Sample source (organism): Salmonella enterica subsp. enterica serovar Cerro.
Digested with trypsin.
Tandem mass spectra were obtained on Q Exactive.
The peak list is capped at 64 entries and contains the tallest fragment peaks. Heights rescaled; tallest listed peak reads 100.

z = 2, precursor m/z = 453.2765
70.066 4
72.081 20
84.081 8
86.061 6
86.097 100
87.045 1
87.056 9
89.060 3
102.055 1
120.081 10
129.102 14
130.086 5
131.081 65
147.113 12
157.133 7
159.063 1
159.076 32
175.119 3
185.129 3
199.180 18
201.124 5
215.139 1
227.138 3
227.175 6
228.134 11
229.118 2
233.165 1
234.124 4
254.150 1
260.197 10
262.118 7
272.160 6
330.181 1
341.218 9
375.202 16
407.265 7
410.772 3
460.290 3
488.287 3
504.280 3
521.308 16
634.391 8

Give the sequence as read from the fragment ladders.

Precursor (2+) at m/z 453.2765: neutral mass 904.538 Da.

We read the y series from the C-terminus, starting from water plus a proton (19.018):
y1 147.113: +128.095 = K
y2 260.197: +113.084 = L/I
y3 407.265: +147.068 = F
y4 521.308: +114.043 = N
y5 634.391: +113.083 = L/I
From the last y ion to the whole peptide (MH+): 271.15 = a gap, not read here

b ions in order from the N-terminus, measured from a proton (1.007):
b2 159.076: +158.069 = a gap that may be A + S, or G + T (this step gives no order)
b3 272.160: +113.084 = L/I

The steps fix {158.069}LLNFLK, where a mass stands for residues that they leave open. L is written for L/I.

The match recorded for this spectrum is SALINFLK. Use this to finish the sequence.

158.069 = SA (calculated 158.069)
Its calculated mass is 904.538 Da, and the precursor gives 904.538.

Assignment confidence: firm, 99%
Labelled peaks: y1 147.113; y2 260.197; y3 407.265; y4 521.308; y5 634.391; b2 159.076; b3 272.160; y1-18 129.102; y1-17 130.086; y4-17 504.280; b3-18 254.150; a2 131.081; internal AL-28 157.133; internal AL 185.129; internal LI-28 199.180; internal LI 227.175; internal IN 228.134; internal NF-28 234.124; internal NF 262.118; internal LIN 341.218; internal INF 375.202; internal LINF 488.287; immonium K-17 84.081; immonium L/I 86.097; immonium N 87.056; immonium F 120.081